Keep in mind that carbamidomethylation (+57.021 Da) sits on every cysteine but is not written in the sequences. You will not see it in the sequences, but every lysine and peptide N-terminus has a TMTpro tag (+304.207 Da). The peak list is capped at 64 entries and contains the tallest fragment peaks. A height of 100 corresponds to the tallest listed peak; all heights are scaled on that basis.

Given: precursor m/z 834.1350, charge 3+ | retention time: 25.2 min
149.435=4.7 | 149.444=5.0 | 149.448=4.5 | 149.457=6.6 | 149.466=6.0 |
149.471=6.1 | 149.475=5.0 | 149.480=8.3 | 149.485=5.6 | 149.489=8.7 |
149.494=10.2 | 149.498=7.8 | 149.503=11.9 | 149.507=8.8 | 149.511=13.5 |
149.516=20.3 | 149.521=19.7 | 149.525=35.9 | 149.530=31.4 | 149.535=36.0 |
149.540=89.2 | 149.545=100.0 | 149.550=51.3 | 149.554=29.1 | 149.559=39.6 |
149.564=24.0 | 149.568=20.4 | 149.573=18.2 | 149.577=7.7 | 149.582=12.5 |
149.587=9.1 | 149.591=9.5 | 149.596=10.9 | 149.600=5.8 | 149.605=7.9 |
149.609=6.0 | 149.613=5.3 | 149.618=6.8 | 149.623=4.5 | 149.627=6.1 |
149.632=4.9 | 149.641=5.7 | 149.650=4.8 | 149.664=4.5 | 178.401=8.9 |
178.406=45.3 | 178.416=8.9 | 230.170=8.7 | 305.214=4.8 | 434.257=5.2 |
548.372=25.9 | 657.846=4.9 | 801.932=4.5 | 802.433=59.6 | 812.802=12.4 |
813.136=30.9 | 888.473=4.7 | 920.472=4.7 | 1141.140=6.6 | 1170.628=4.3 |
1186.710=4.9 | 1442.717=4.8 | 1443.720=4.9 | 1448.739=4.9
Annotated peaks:
305.214 cleaved tag
434.257 b1
548.372 y2
657.846 b6++
812.802 p-CH4SO+++
813.136 p-CH4SO+++ 13C
920.472 b12++
1186.710 y9
Candidate sequences:
1. EAM[+15.9949]DDKPGVSGQLPK: 0.90
Modified residues: oxidation on M3; Elemental formula: C90[13C]21H185N21[15N]6O34S; Calculated monoisotopic mass: 2499.3825 Da; Precursor mass error: +0.3 ppm; Intensity explained: 9%; Bonds covered: 4 of 14; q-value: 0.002; Residues the ladder does not order: A2-K6, P7-Q12, P14-K15

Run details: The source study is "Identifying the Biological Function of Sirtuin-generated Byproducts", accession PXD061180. Sample origin: Homo sapiens. Experimental condition: strain: HCT116; material: cell lysate; extract: soluble fraction after 48-58 °C heat gradient; multiplexed treatments: water control, O-acetyl-ADP-ribose, ADP-ribose, nicotinamide, NAD, AMP (1 mM each). The protein sample was treated with trypsin for digestion. Acquired on Orbitrap Fusion Lumos with HCD.